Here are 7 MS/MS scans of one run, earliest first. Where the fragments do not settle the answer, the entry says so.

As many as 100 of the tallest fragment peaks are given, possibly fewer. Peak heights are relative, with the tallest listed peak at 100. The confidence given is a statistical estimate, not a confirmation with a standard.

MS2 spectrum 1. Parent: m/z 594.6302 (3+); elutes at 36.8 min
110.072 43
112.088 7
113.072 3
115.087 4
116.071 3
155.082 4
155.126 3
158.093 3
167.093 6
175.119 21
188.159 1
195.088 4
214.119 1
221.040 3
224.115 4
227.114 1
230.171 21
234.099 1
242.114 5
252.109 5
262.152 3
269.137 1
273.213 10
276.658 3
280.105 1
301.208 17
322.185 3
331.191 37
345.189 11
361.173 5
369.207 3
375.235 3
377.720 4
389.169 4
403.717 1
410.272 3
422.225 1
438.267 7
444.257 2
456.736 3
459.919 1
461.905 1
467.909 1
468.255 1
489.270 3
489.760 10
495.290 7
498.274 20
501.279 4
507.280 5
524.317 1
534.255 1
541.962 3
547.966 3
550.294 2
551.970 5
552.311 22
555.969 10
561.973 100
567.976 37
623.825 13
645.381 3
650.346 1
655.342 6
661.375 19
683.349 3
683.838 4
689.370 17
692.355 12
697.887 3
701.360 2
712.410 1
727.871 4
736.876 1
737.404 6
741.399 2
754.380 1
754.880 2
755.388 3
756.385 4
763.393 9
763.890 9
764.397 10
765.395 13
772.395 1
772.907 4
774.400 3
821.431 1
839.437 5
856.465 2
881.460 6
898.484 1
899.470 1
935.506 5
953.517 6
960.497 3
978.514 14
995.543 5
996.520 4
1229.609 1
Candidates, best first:
1) [TMT6plex]-AHGGHPGSPRGS[Phospho]LSR (80%)
2) [TMT6plex]-AHGGHPGS[Phospho]PRGSLSR (15%)
Localization is not certain.
Labelled peaks (first sequence): y1+ 175.119 | y2+ 262.152 | y3+ 375.235 | b1+ 301.208 | b2+ 438.267 | b3+ 495.290 | b4+ 552.311 | b4++ 276.658 | b5+ 689.370 | b5++ 345.189 | b7++ 422.225 | y1-NH3+ 158.093 | y4-H3PO4+ 444.257 | y5-H3PO4+ 501.279 | y7-H3PO4++ 377.720 | y9-H3PO4+ 898.484 | y10-H3PO4+ 995.543 | y10-H3PO4++ 498.274 | y13-H3PO4++ 623.825 | y14-H3PO4++ 692.355 | b8-H2O++ 456.736 | b12-H3PO4++ 655.342 | a1+ 273.213 | a2+ 410.272 | a4+ 524.317 | a5+ 661.375 | precursor-H3PO4+++ 561.973 | internal-PG 155.082 | internal-HG-CO 167.093 | internal-HG 195.088 | internal-PGS 242.114 | internal-HGG 252.109 | internal-HGGH 389.169 | immonium H 110.072 | immonium R-NH3 112.088 | whole tag 230.171

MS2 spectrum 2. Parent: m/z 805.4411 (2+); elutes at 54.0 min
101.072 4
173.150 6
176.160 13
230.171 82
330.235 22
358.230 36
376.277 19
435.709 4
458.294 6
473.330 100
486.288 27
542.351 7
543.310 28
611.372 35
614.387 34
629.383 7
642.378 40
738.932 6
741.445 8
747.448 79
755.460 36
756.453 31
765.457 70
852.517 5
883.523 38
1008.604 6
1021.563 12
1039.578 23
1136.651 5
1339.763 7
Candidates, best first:
1) [TMT6plex]-QQGVLQSS[Phospho]PK[TMT6plex] (95%)
Matched intensity: 68%
Order not fixed by the main ion series: S7-S8
Labelled peaks: y1+ 376.277 | y2+ 473.330 | b1+ 358.230 | b2+ 486.288 | b3+ 543.310 | b4+ 642.378 | b5+ 755.460 | b6+ 883.523 | y3-H3PO4+ 542.351 | y4-H3PO4+ 629.383 | b8-H3PO4+ 1039.578 | a1+ 330.235 | a2+ 458.294 | a4+ 614.387 | precursor-H3PO4++ 756.453 | immonium Q 101.072 | whole tag 230.171

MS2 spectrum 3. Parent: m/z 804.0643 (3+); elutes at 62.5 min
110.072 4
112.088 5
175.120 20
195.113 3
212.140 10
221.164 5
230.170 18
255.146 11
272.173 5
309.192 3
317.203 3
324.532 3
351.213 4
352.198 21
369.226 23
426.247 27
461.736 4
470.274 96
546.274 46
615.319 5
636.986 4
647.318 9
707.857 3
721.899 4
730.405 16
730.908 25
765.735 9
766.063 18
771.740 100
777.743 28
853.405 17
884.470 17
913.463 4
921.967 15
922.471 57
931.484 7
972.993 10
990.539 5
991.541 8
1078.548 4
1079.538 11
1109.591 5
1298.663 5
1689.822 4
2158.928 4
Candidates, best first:
1) [TMT6plex]-SGGDTHS[Phospho]PPRGLGPSIDTPPR (90%)
Matched intensity: 58%
Order not fixed by the main ion series: G2-D4, H6-S7, P8-R10, G11-D17
Labelled peaks: y1+ 175.120 | y2+ 272.173 | y3+ 369.226 | y4+ 470.274 | y11+ 1109.591 | y14++ 730.405 | b1+ 317.203 | b4+ 546.274 | b5+ 647.318 | y2-NH3+ 255.146 | y3-H2O+ 351.213 | y3-NH3+ 352.198 | y9-NH3+ 922.471 | y9-NH3++ 461.736 | y14-NH3++ 721.899 | b7-H3PO4+ 853.405 | b17-H3PO4++ 921.967 | internal-PP 195.113 | immonium H 110.072 | immonium R-NH3 112.088 | whole tag 230.170 | y14++ iso1 730.908

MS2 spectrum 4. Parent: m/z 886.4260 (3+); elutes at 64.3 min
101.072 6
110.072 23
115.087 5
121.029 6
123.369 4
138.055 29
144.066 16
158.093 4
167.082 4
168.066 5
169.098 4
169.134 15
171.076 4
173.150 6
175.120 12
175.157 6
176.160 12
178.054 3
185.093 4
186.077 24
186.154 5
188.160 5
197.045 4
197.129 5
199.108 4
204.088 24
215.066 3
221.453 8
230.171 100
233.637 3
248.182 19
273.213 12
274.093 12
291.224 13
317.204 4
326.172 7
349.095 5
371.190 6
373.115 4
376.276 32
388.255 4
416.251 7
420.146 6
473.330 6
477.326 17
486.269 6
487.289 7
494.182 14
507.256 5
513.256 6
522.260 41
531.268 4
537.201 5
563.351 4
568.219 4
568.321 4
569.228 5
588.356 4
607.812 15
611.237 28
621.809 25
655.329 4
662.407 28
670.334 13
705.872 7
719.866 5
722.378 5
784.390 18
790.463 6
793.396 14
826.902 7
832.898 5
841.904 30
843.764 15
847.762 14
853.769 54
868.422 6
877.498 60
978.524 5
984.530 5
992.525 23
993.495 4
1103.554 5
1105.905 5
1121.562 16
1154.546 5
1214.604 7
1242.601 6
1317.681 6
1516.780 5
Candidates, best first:
1) [TMT6plex]-WASS[Phospho]REDAGAPVEDSQGQTK[TMT6plex] (55%)
2) [TMT6plex]-WAS[Phospho]SREDAGAPVEDSQGQTK[TMT6plex] (45%)
Localization is not certain.
Labelled peaks (first sequence): y1+ 376.276 | y2+ 477.326 | y4+ 662.407 | y5+ 790.463 | y6+ 877.498 | y7+ 992.525 | y8+ 1121.562 | y10+ 1317.681 | y13+ 1516.780 | b1+ 416.251 | b2+ 487.289 | y3-NH3+ 588.356 | y8-H2O+ 1103.554 | y17-H3PO4++ 993.495 | b7-H3PO4++ 522.260 | b10-H3PO4+ 1242.601 | b10-H3PO4++ 621.809 | b11-H3PO4++ 670.334 | b12-H3PO4++ 719.866 | b13-H3PO4++ 784.390 | b14-H3PO4++ 841.904 | a1+ 388.255 | precursor-H3PO4+++ 853.769 | internal-PVE 326.172 | immonium Q 101.072 | whole tag 230.171

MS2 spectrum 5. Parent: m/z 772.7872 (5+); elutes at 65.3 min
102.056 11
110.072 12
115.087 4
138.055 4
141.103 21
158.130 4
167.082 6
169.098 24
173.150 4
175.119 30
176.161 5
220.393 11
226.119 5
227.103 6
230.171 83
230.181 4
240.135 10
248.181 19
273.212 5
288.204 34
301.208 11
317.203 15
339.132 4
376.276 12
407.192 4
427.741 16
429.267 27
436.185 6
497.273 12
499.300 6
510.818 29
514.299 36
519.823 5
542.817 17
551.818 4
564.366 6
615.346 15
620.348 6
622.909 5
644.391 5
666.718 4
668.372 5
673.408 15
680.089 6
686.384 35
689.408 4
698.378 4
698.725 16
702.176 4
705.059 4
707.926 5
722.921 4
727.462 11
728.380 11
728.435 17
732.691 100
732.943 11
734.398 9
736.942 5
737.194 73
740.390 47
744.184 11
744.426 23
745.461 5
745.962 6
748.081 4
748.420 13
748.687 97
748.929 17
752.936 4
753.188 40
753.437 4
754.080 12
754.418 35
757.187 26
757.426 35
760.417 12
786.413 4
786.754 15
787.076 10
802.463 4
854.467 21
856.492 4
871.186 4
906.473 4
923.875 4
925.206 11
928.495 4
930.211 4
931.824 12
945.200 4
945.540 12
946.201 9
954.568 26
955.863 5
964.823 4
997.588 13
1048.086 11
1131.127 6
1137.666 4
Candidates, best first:
1) [TMT6plex]-AQPSDNAPEK[TMT6plex]GNK[TMT6plex]S[Phospho]PS[Phospho]PPPDGSPAATPEIR (35%)
2) [TMT6plex]-AQPSDNAPEK[TMT6plex]GNK[TMT6plex]S[Phospho]PSPPPDGS[Phospho]PAATPEIR (25%)
3) [TMT6plex]-AQPSDNAPEK[TMT6plex]GNK[TMT6plex]SPS[Phospho]PPPDGS[Phospho]PAATPEIR (25%)
Localization is not certain.
Labelled peaks (first sequence): y1+ 175.119 | y2+ 288.204 | y4+ 514.299 | y5+ 615.346 | y6+ 686.384 | y7+ 757.426 | y8+ 854.467 | y8++ 427.741 | b1+ 301.208 | b2+ 429.267 | b5+ 728.380 | y4-NH3+ 497.273 | y6-H2O+ 668.372 | y7-NH3+ 740.390 | a1+ 273.212 | precursor-H3PO4^5 753.188 | internal-PAA 240.135 | internal-PPPD 407.192 | immonium E 102.056 | whole tag 230.171

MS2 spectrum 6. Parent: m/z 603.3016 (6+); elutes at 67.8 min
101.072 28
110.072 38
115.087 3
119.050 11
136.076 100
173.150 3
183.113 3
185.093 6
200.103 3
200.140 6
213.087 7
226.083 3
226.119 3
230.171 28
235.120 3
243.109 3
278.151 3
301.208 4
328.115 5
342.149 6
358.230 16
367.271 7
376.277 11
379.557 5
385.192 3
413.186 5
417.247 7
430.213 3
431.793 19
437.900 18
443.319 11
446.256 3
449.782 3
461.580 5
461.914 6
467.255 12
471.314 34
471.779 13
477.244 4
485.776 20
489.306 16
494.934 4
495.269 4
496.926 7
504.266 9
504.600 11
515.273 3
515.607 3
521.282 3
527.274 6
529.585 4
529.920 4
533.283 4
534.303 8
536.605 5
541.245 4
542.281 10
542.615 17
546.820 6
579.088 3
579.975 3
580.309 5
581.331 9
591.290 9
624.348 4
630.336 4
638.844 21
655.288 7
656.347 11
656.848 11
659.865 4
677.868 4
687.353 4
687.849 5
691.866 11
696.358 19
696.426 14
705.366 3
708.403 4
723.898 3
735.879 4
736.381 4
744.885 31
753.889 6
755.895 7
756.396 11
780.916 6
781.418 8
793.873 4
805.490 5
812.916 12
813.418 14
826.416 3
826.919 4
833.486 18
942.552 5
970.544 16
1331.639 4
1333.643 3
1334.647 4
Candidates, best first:
1) [TMT6plex]-AGIPQHHPPM[Oxidation]AQNLQYPDDS[Phospho]DDEK[TMT6plex]K[TMT6plex] (99%)
Matched intensity: 78%
Order not fixed by the main ion series: P4-Q5, P9-M10, Q15-Y16, P17-S20
Labelled peaks: y1+ 376.277 | y2++ 367.271 | y3++ 431.793 | y4++ 489.306 | y5++ 546.820 | y9++ 793.873 | y9+++ 529.585 | b1+ 301.208 | b2+ 358.230 | b3+ 471.314 | b5+ 696.426 | b6+ 833.486 | b6++ 417.247 | b7+ 970.544 | b7++ 485.776 | b8++ 534.303 | b10++ 656.347 | b10+++ 437.900 | b11++ 691.866 | b11+++ 461.580 | b12++ 755.895 | b12+++ 504.266 | b13++ 812.916 | b13+++ 542.281 | b14+++ 579.975 | y6-H3PO4++ 581.331 | y7-H3PO4++ 638.844 | y8-H3PO4++ 696.358 | y9-H3PO4++ 744.885 | y10-H3PO4++ 826.416 | a3+ 443.319 | a6+ 805.490 | a7+ 942.552 | internal-PD-CO 185.093 | internal-AQ 200.103 | internal-PD 213.087 | internal-PQ 226.119 | internal-HP 235.120 | internal-QN 243.109 | internal-PDD 328.115 | internal-PPM[Oxidation] 342.149 | internal-PPM[Oxidation]A 413.186 | internal-PPM[Oxidation]AQ 541.245 | internal-PPM[Oxidation]AQN 655.288 | immonium Q 101.072 | immonium H 110.072 | immonium Y 136.076 | whole tag 230.171 | b11+++ iso1 461.914 | b12+++ iso1 504.600 | y9+++ iso1 529.920 | b13+++ iso1 542.615 | b14+++ iso1 580.309 | b10++ iso1 656.848 | b12++ iso1 756.396 | b13++ iso1 813.418 | y10-H3PO4++ iso1 826.919

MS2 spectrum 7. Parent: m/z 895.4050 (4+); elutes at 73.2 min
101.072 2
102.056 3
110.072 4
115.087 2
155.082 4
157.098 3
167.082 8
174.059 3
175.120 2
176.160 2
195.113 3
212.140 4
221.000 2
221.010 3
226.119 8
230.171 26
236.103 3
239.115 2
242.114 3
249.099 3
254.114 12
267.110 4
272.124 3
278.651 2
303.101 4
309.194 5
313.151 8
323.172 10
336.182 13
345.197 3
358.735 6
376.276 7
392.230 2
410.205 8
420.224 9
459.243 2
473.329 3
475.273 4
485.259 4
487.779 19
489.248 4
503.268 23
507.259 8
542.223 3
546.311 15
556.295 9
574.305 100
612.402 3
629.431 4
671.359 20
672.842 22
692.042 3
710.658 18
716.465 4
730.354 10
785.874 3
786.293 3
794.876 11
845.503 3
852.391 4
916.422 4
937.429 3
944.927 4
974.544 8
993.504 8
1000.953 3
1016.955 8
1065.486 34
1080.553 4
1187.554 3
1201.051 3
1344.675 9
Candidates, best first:
1) [TMT6plex]-DGTAPPPQSPSSPGSGQDEDWS[Phospho]DEESPRK[TMT6plex] (99%)
Matched intensity: 78%
Order not fixed by the main ion series: G2-T3, P6-S9, P10-D23, P27-R28
Labelled peaks: y1+ 376.276 | y3+ 629.431 | y4+ 716.465 | y4++ 358.735 | y5+ 845.503 | y6+ 974.544 | y6++ 487.779 | b1+ 345.197 | b3+ 503.268 | b4+ 574.305 | b5+ 671.359 | b9+ 1080.553 | y3-NH3+ 612.402 | y9-H3PO4+ 1344.675 | y9-H3PO4++ 672.842 | y10-H3PO4++ 730.354 | y11-H3PO4++ 794.876 | y12-H3PO4++ 852.391 | y13-H3PO4++ 916.422 | y14-H3PO4++ 944.927 | y16-H3PO4++ 1016.955 | y17-H3PO4++ 1065.486 | y20-H3PO4++ 1201.051 | b3-H2O+ 485.259 | b4-H2O+ 556.295 | a3+ 475.273 | a4+ 546.311 | internal-PG 155.082 | internal-PP 195.113 | internal-PQ 226.119 | internal-SPG 242.114 | internal-SPS-H2O 254.114 | internal-SPS 272.124 | internal-PQS 313.151 | internal-PPQ 323.172 | internal-PPQS 410.205 | internal-PPPQ 420.224 | internal-PPPQS 507.259 | internal-PGSGQD 542.223 | immonium Q 101.072 | immonium E 102.056 | whole tag 230.171

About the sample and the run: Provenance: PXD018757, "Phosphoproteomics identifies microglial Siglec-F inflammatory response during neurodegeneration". The sample material stems from Mus musculus. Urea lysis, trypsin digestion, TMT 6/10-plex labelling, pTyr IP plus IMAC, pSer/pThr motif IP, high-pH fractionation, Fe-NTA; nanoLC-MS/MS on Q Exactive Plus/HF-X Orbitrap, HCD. Recorded for this sample: method: TMT labelled, phosphopeptide enrichment, LC-MS/MS. For digestion, trypsin was used. The data were collected using HCD fragmentation.